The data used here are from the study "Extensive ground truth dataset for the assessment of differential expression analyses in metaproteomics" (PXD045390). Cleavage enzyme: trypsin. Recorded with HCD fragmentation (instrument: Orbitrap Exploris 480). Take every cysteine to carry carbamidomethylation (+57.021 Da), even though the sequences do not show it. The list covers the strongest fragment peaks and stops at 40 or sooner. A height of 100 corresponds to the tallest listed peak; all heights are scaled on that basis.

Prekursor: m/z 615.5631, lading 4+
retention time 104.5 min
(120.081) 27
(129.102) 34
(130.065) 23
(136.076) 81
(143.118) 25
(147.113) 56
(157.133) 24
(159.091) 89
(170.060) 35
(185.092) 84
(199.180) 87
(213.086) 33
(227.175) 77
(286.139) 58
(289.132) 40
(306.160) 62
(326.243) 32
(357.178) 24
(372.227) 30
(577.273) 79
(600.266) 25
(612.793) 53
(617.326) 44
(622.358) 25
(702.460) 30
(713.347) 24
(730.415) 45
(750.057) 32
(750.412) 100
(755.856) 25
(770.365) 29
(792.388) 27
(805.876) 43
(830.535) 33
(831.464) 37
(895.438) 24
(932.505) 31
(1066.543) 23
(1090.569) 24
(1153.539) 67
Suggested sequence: DPSINVIHTINEPAAVGAYQALK plus a potassium ion in place of a proton (+37.956 Da), site not determined (prob. 0.40) or anything else (prob. 0.60)
Observed mass: 2458.223 Da
Assigned peaks: 750.412 y7, 185.092 a2, 136.076 imm(Y), 147.113 y1, 805.876 b15^2, 129.102 y1-H2O, 213.086 b2, 770.365 b14^2, 792.388 y15^2, 622.358 y5, 1090.569 b10